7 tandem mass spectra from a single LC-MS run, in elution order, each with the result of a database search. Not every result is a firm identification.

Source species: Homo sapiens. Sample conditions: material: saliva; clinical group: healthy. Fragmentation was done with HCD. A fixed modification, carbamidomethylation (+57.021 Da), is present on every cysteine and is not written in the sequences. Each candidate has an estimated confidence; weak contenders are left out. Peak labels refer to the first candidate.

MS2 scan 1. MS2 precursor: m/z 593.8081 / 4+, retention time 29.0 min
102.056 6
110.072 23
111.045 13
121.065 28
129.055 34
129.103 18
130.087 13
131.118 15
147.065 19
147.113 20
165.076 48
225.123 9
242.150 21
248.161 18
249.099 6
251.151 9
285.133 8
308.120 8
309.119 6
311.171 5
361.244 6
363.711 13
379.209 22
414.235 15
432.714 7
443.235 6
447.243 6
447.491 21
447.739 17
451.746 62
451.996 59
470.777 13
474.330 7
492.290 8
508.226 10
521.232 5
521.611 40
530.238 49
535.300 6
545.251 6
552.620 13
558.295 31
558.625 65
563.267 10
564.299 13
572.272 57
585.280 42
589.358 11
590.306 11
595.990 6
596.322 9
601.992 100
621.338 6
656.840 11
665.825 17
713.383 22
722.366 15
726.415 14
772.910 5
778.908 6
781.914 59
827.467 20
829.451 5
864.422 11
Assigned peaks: 601.99 y(15) 3+, 781.91 y(13) 2+, 521.61 y(13) 3+, 110.07 Imm-H, 713.38 y(12) 2+, 379.21 internal LQH, 147.11 y(1), 827.47 y(7), 248.16 y(2), 129.10 y(1)-H2O, 414.24 y(7) 2+, 726.42 y(6), 363.71 y(6) 2+, 564.30 y(14) 3+, 470.78 y(8) 2+, 130.09 y(1)-NH3, 656.84 y(11) 2+, 589.36 y(5), 492.29 internal LQHL, 285.13 b(5) 2+, 474.33 y(4), 361.24 y(3), 535.30 y(9) 2+, 102.06 Imm-E, 772.91 y(13)-H2O 2+
Peptide matches: {"[Acetyl]-PDEGKLQHLENELTHDIITK": "confident"}
Calculated mass: 2371.2020 Da | Precursor mass error: +0.6 ppm | Taxon: Homo sapiens | Neutral mass: 2371.203 Da | Stretches of unproven order: P1-K5, E10-N11

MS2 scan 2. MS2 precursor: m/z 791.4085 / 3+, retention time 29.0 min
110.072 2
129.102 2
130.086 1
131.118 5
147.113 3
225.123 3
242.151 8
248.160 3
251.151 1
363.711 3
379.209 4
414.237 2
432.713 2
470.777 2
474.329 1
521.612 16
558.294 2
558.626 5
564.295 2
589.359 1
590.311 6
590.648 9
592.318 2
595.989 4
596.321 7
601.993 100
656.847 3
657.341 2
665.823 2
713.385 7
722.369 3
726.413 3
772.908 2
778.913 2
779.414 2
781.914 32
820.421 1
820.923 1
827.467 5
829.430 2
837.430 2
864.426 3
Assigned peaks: 781.91 y(13) 2+, 713.39 y(12) 2+, 827.47 y(7), 379.21 internal LQH, 248.16 y(2), 656.85 y(11) 2+, 726.41 y(6), 147.11 y(1), 363.71 y(6) 2+, 110.07 Imm-H, 414.24 y(7) 2+, 772.91 y(13)-H2O 2+, 592.32 y(10) 2+, 129.10 y(1)-H2O, 837.43 y(14)-NH3 2+, 470.78 y(8) 2+, 589.36 y(5), 130.09 y(1)-NH3, 474.33 y(4)
Peptide matches: {"[Acetyl]-PDEGKLQHLENELTHDIITK": "confident"}
Calculated mass: 2371.2020 Da | Precursor mass error: +0.7 ppm | Taxon: Homo sapiens | Neutral mass: 2371.204 Da | Stretches of unproven order: P1-Q7, N11-E12

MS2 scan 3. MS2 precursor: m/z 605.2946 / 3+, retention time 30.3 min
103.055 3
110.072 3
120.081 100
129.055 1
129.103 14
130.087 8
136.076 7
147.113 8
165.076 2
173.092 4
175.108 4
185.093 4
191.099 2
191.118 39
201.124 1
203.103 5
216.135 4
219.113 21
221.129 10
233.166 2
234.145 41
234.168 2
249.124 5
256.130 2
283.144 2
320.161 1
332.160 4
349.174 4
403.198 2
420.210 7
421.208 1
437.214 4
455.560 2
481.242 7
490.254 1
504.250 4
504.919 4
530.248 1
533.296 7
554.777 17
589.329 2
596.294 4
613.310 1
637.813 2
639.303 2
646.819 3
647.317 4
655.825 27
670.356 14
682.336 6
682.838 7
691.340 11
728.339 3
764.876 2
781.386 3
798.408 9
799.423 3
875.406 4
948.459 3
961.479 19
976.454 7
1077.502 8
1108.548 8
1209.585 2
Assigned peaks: 120.08 Imm-F, 234.15 y(2), 191.12 internal FA-CO, 655.83 y(11) 2+, 219.11 internal FA, 961.48 y(8), 554.78 y(9) 2+, 129.10 y(1)-H2O, 670.36 y(6), 691.34 y(12) 2+, 221.13 internal TF-CO, 798.41 y(7), 1108.55 y(9), 130.09 y(1)-NH3, 147.11 y(1), 481.24 y(8) 2+, 533.30 y(5), 682.84 y(12)-NH3 2+, 136.08 Imm-Y, 420.21 y(4), 682.34 y(12)-H2O 2+, 203.10 internal TT, 249.12 internal TF, 504.25 b(4), 437.21 internal HLAD, 216.14 y(2)-H2O, 175.11 internal TT-CO, 349.17 y(3), 647.32 y(11)-NH3 2+, 173.09 internal AT, 596.29 y(10)-H2O 2+, 185.09 internal TT-H2O, 646.82 y(11)-H2O 2+, 110.07 Imm-H, 781.39 y(7)-NH3, 1209.59 y(10), 764.88 y(13) 2+, 320.16 internal FAT, 421.21 internal FATT
Peptide matches: {"[Acetyl]-SRFATTFYQHLADSK": "fairly confident"}
Calculated mass: 1812.8795 Da | Precursor mass error: -9.7 ppm | Taxon: Homo sapiens | Neutral mass: 1812.862 Da | Stretches of unproven order: S1-R2

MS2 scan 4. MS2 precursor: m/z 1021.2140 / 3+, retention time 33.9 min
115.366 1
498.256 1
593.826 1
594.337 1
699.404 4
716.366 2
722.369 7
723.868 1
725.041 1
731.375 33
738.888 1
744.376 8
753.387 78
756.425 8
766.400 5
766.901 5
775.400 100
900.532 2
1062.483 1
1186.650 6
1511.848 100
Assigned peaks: 766.90 y(14)-NH3 2+, 766.40 y(14)-H2O 2+
Peptide matches: {"[Acetyl]-AHNRRETLMLTFSIEAEALLPQVHSR": "tentative"}
Neutral mass: 3060.620 Da

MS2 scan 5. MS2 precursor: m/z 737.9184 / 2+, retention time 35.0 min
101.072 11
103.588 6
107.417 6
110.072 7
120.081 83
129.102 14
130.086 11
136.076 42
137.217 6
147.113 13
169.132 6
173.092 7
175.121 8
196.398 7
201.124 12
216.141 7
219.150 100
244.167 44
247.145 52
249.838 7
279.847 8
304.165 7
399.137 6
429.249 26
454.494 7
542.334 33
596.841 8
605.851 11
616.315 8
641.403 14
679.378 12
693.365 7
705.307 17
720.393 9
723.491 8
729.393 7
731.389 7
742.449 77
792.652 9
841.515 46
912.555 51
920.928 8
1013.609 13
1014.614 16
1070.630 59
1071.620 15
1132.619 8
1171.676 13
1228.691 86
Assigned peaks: 120.08 Imm-F, 742.45 y(7), 841.52 y(8), 244.17 y(2), 542.33 y(5), 429.25 y(4), 129.10 y(1)-H2O, 641.40 y(6), 147.11 y(1), 101.07 Imm-Q, 130.09 y(1)-NH3, 616.32 b(6)-H2O
Peptide matches: {"[Acetyl]-FGTGTKVTVLGQPK": "confident"}
Calculated mass: 1473.8191 Da | Precursor mass error: +2.1 ppm | Neutral mass: 1473.822 Da | Stretches of unproven order: F1-K6, G11-Q12

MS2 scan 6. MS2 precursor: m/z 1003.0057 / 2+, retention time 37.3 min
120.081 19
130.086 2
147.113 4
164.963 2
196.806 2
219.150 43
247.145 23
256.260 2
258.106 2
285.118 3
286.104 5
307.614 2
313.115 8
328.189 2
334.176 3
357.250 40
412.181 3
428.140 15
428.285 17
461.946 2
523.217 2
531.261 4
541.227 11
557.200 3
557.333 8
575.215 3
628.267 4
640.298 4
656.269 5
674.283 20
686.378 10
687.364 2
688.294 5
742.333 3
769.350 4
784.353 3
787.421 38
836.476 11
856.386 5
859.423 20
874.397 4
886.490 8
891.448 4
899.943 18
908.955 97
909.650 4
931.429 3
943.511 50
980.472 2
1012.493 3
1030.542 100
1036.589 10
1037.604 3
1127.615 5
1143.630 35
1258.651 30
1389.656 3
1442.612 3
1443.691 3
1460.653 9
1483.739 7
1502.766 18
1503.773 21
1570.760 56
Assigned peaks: 1030.54 y(10), 908.96 y(18)-NH3 2+, 1570.76 y(16)-NH3, 943.51 y(9), 219.15 internal VF-CO, 357.25 y(3), 787.42 y(7), 1143.63 y(11), 1258.65 y(12), 247.15 internal VF, 859.42 y(17)-NH3 2+, 120.08 Imm-F, 428.29 y(4), 686.38 y(6), 886.49 y(8), 557.33 y(5), 1483.74 y(15)-NH3, 147.11 y(1), 334.18 internal VFS, 130.09 y(1)-NH3
Peptide matches: {"K[Carbamyl]VFSNGADLSGVTEEAPLK": "tentative", "[Carbamyl]-KVFSNGADLSGVTEEAPLK": "tentative"}
Taxon: Homo sapiens | Neutral mass: 2003.997 Da

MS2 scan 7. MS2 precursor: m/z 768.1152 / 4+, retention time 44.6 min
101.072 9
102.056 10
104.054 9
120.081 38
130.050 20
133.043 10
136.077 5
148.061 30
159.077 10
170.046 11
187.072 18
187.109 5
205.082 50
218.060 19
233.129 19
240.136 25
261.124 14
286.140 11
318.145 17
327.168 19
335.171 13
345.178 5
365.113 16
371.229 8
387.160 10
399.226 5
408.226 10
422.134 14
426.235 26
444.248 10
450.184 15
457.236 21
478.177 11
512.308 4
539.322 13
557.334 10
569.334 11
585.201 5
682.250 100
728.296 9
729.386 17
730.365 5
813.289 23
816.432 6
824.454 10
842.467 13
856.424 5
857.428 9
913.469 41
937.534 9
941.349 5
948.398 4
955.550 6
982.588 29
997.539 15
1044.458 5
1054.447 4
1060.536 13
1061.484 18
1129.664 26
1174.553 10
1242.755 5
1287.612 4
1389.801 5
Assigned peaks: 682.25 y(6), 205.08 y(2), 148.06 y(1), 426.24 b(5)-H2O, 240.14 b(3)-H2O, 813.29 y(7), 130.05 y(1)-H2O, 218.06 internal GC, 233.13 internal PY-CO, 327.17 b(4)-H2O, 187.07 y(2)-H2O, 729.39 b(8), 318.15 internal PYG, 365.11 y(3), 422.13 y(4), 261.12 internal PY, 539.32 b(6)-H2O, 842.47 b(9), 478.18 internal PYGC, 286.14 internal LGD, 557.33 b(6), 444.25 b(5), 133.04 Imm-C(cam), 824.45 b(9)-H2O, 159.08 b(2), 102.06 Imm-E, 101.07 Imm-Q, 104.05 Imm-M, 937.53 b(10)-H2O, 371.23 internal ILGS, 955.55 b(10), 345.18 b(4), 941.35 y(8), 585.20 y(5), 187.11 internal SV, 399.23 internal LGDI, 136.08 Imm-Y, 1054.45 y(9)
Peptide matches: {"ASVSVLGDILGSAM[Oxidation]QNTQNLLQMPYGCGE": "confident"}
Calculated mass: 3068.4253 Da | Precursor mass error: +2.1 ppm | Taxon: Homo sapiens | Neutral mass: 3068.432 Da | Stretches of unproven order: A1-S2, V3-S4, G7-D8, G11-L20